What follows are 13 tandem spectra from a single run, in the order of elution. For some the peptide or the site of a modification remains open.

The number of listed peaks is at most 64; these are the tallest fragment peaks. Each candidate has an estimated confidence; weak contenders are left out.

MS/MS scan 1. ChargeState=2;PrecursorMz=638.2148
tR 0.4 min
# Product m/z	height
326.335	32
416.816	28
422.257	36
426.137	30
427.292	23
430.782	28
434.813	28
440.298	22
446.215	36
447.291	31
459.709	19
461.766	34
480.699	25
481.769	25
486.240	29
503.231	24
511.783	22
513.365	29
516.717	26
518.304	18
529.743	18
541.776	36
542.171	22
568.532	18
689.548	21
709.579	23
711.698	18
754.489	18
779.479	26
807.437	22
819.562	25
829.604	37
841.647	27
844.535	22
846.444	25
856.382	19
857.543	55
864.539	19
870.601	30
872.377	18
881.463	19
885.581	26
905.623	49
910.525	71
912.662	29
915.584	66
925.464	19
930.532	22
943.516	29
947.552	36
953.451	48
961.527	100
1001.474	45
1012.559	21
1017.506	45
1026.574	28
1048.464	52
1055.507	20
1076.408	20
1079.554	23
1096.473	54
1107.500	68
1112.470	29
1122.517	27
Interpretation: no peptide assigned

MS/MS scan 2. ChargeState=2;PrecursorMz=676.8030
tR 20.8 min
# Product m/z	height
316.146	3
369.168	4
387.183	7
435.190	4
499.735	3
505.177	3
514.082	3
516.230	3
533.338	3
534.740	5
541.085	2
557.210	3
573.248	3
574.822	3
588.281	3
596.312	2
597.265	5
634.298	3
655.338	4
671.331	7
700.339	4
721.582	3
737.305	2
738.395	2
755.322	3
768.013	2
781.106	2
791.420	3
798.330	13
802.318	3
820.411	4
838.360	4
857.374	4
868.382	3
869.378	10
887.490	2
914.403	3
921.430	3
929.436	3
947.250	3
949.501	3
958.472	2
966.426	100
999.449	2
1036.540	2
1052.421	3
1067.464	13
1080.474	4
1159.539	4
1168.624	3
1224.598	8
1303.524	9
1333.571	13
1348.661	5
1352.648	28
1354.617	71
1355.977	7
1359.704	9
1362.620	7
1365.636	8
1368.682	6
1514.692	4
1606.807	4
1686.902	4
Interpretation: no peptide assigned

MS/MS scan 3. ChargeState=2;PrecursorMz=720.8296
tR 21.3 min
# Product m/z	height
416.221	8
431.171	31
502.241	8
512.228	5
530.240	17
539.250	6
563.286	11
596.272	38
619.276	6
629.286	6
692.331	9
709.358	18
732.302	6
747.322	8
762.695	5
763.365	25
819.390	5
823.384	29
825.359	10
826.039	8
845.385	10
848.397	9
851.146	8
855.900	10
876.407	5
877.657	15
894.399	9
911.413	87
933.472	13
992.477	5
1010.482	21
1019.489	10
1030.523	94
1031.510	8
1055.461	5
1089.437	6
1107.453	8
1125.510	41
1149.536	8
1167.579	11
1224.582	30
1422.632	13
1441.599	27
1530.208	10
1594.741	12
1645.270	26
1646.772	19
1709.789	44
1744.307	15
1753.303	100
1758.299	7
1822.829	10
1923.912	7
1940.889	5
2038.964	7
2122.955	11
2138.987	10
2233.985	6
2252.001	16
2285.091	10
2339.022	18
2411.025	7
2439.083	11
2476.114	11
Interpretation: unknown

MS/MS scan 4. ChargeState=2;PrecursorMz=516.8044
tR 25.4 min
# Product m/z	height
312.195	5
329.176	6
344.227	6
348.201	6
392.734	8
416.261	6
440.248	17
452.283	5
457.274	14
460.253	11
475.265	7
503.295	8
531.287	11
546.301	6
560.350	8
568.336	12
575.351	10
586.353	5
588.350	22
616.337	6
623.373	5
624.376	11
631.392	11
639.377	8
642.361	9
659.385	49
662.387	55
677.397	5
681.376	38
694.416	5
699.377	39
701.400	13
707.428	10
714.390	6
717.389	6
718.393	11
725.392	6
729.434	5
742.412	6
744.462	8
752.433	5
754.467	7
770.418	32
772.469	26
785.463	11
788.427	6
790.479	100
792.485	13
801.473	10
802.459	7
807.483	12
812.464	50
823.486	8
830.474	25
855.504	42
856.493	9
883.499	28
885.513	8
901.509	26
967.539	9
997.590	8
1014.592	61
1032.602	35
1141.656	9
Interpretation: EIKSKMLAL (confidence 0.99)
Precursor error: -10.3 ppm
What each peak is: internal-KSK 344.227; b4-H2O 440.248; y8++ 452.283; internal-SKML 460.253; internal-KSKM 475.265; b5-H2O 568.336; y5 575.351; b5 586.353; y6 662.387; b6-H2O 699.377; b6 717.389; y7-H2O 772.469; y7 790.479; b7-H2O 812.464; b7 830.474; b8-H2O 883.499; b8 901.509; p 1032.602

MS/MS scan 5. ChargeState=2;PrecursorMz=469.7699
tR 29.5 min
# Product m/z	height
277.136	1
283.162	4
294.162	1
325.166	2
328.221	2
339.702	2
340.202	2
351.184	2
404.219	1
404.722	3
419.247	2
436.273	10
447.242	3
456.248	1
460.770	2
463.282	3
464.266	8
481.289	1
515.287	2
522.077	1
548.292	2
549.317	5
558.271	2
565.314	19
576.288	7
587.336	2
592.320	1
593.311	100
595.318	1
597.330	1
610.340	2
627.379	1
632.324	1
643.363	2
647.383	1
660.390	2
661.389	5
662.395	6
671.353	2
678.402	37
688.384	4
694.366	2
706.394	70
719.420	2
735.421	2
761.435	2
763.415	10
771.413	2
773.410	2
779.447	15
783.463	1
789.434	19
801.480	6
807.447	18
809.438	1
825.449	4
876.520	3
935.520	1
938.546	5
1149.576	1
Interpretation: HRGIELTL (confidence 0.98)
Precursor error: -9.9 ppm
What each peak is: b2-NH3 277.136; b2 294.162; y3-H2O 328.221; b3 351.184; b7++ 404.219; a4 436.273; b4-NH3 447.242; internal-RGIE 456.248; p-H2O++ 460.770; b4 464.266; a5 565.314; b5-NH3 576.288; b5 593.311; y6-H2O 627.379; a6 678.402; b6-H2O 688.384; b6 706.394; a7 779.447; y7-H2O 783.463; b7-H2O 789.434; y7 801.480; b7 807.447

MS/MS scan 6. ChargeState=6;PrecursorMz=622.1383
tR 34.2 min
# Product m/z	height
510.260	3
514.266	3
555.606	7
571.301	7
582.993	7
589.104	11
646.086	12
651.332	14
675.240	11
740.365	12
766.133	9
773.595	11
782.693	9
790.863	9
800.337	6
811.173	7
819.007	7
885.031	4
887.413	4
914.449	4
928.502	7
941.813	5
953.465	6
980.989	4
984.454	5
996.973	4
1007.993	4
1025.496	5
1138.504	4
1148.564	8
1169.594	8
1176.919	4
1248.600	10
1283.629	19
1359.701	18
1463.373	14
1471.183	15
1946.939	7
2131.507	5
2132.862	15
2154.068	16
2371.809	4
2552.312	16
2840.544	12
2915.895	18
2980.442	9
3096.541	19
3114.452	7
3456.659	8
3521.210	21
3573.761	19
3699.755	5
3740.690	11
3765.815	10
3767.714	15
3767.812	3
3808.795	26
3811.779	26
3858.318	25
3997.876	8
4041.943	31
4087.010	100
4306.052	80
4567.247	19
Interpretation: no reliable match

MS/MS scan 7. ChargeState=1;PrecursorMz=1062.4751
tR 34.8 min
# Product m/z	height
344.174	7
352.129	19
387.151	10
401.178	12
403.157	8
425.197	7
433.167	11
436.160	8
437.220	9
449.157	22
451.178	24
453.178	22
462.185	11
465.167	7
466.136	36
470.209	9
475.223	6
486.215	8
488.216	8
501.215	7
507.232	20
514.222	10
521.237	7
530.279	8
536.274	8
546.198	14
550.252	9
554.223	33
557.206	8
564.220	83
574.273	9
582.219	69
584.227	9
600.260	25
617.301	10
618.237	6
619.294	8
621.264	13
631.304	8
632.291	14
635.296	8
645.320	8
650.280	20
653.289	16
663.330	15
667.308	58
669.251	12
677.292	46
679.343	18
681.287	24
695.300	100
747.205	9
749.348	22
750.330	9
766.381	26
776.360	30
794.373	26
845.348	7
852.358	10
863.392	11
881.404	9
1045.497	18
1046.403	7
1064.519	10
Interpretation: MGYTEIVSY (confidence 0.95)
Precursor error: -5.8 ppm
What each peak is: internal-TEI 344.174; b3 352.129; internal-GYTE 451.178; b4 453.178; a5 554.223; b5 582.219; a6 667.308; b6-H2O 677.292; b6 695.300; a7 766.381; b7-H2O 776.360; b7 794.373; b8-H2O 863.392; b8 881.404

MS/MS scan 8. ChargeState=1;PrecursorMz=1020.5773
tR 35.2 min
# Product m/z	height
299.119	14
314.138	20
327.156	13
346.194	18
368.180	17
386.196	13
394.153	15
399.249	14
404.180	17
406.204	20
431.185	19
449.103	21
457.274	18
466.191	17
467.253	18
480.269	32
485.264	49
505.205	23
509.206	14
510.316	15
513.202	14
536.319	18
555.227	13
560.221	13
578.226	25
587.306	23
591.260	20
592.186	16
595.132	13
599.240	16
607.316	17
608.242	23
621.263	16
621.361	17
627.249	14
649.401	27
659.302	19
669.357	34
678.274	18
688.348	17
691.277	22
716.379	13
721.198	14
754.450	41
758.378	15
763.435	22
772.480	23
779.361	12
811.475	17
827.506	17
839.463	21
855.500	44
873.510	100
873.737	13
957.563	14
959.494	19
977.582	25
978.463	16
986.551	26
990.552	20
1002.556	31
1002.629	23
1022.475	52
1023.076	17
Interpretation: SAVNIIRTF (confidence 0.95)
Precursor error: -6.2 ppm
What each peak is: a5 457.274; b5-H2O 467.253; b5 485.264; y4 536.319; y5 649.401; b7 754.450; y6 763.435; a8 827.506; b8 855.500; p-H2O 1002.556

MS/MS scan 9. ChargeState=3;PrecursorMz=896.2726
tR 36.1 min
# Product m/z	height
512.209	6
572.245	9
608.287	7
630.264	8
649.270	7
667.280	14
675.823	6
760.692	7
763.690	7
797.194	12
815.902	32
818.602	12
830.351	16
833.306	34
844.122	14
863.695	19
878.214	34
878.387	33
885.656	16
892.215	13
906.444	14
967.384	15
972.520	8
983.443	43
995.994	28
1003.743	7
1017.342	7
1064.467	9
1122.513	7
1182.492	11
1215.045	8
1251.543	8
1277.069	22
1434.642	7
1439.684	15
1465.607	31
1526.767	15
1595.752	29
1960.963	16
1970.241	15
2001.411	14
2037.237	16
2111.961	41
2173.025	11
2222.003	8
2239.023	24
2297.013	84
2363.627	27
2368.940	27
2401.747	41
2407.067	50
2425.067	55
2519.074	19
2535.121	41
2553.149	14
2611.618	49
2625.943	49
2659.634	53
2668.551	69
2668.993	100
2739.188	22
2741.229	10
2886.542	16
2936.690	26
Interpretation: no confident match

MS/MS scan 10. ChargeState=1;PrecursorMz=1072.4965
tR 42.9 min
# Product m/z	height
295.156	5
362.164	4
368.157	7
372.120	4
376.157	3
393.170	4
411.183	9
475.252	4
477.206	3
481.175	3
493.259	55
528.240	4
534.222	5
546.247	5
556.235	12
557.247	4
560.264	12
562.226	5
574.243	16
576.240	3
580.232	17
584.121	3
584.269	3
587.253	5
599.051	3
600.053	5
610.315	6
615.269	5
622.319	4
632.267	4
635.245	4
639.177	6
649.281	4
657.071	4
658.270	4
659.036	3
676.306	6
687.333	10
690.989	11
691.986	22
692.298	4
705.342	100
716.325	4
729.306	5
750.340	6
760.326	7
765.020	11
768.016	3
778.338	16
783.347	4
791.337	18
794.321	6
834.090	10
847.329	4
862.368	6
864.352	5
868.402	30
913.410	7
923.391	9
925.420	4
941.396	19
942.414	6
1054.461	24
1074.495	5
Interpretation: FGYPDPTYL (confidence 0.98)
Precursor error: -1.9 ppm
What each peak is: y2 295.156; internal-PTY 362.164; b3 368.157; internal-PDPT 411.183; y4-H2O 475.252; y4 493.259; b5-H2O 562.226; internal-PDPTY 574.243; b5 580.232; y6-H2O 687.333; y6 705.342; a7 750.340; b7-H2O 760.326; b7 778.338; y7 868.402; a8 913.410; b8-H2O 923.391; y8 925.420; b8 941.396; b8 iso1 942.414; p-H2O 1054.461

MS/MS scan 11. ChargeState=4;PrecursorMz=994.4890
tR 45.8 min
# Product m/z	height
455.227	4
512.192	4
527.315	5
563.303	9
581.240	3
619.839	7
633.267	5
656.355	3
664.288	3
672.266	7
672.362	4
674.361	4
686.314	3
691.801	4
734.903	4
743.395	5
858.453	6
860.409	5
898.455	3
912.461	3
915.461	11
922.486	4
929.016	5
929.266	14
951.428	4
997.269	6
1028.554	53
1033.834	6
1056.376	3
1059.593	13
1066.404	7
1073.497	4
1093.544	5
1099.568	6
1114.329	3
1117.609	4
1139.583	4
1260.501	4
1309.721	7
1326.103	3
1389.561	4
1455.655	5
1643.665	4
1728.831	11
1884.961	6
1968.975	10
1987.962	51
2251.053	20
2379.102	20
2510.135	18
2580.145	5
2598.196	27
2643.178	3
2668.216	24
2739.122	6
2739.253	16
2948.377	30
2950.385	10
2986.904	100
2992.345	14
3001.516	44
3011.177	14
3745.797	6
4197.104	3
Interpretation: no confident match

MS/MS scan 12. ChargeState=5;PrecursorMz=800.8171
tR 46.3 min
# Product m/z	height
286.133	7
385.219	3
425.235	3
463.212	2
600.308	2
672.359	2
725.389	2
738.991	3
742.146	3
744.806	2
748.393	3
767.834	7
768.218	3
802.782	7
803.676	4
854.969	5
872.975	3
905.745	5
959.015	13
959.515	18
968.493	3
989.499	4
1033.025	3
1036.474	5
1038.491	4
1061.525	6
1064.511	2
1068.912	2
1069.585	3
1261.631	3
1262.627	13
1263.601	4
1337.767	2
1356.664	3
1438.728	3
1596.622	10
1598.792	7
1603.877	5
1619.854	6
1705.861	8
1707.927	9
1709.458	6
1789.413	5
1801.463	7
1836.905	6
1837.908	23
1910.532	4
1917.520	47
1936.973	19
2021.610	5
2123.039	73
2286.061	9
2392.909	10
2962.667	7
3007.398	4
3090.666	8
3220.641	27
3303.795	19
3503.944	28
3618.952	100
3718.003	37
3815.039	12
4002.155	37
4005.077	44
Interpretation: unidentified

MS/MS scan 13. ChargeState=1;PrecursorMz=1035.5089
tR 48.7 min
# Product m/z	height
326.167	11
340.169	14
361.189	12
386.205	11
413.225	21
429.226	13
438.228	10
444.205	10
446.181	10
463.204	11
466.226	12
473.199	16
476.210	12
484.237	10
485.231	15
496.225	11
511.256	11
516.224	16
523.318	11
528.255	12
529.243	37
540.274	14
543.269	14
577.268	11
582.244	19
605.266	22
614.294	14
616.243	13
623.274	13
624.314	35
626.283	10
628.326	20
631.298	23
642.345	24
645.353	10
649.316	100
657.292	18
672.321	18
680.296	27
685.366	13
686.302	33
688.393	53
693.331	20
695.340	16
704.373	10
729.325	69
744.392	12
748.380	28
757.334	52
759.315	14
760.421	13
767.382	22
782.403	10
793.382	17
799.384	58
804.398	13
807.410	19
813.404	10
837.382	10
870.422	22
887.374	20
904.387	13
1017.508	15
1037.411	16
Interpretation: EIIGPYASW (confidence 0.85)
Precursor error: -5.5 ppm
What each peak is: b4 413.225; y5-H2O 605.266; y5 623.274; y6 680.296; b7 744.392; y7 793.382; b8-H2O 813.404; p-H2O 1017.508

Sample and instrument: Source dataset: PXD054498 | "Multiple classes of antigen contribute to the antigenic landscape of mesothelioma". The sample is from Homo sapiens. Digestion enzyme: none used. Acquisition instrument: Bruker Daltonics timsTOF series.